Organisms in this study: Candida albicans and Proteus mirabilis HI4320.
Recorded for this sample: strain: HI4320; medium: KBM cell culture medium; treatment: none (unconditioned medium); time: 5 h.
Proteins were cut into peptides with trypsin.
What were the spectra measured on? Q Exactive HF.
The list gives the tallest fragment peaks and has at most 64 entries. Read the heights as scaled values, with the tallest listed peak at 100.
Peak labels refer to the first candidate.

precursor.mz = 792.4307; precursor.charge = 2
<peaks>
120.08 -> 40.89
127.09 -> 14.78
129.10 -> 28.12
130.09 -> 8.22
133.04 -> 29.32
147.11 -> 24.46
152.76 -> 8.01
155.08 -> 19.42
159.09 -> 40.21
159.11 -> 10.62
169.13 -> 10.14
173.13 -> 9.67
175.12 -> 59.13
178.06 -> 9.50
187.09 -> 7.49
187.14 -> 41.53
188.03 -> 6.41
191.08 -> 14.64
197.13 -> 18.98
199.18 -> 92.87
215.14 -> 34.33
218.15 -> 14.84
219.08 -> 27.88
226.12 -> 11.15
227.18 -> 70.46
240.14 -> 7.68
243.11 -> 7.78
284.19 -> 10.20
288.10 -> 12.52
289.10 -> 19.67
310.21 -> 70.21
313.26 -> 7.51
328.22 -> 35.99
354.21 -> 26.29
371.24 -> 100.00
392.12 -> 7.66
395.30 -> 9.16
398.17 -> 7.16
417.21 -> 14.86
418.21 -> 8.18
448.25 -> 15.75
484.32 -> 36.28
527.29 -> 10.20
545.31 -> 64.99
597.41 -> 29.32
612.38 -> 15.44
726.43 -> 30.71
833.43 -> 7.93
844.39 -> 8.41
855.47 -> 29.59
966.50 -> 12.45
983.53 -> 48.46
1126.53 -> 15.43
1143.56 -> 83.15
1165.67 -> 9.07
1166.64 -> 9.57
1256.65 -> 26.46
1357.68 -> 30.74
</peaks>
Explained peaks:
- 175.12: y1 +R
- 371.24: y3 +PV
- 484.32: y4 +L
- 612.38: y5 +Q
- 726.43: y6 +N
- 855.47: y7 +E
- 983.53: y8 +Q
- 1143.56: y9 +C[Carbamidomethyl]
- 1256.65: y10 +L
- 1357.68: y11 +T
- 227.18: b2 +LL
- 328.22: b3 +T
- 354.21: y3-NH3
- 966.50: y8-NH3
- 1126.53: y9-NH3
- 310.21: b3-H2O
- 199.18: a2
- 169.13: int PV-CO
- 187.14: int LT-CO
- 197.13: int PV
- 215.14: int LT
- 243.11: int NQ
- 289.10: int C[Carbamidomethyl]Q
- 133.04: Imm-C(cam)
Potential peptides:
1) LLTLC[Carbamidomethyl]QENQLPVR - very strong
Theoretical neutral mass: 1582.8501 Da
Share of listed intensity explained: 64%
Bonds covered: 10 of 12
Source protein: Phosphoribosylformylglycinamidine synthase (purL, B4EZW3)
Residues: 18-30
Taxon: Proteus mirabilis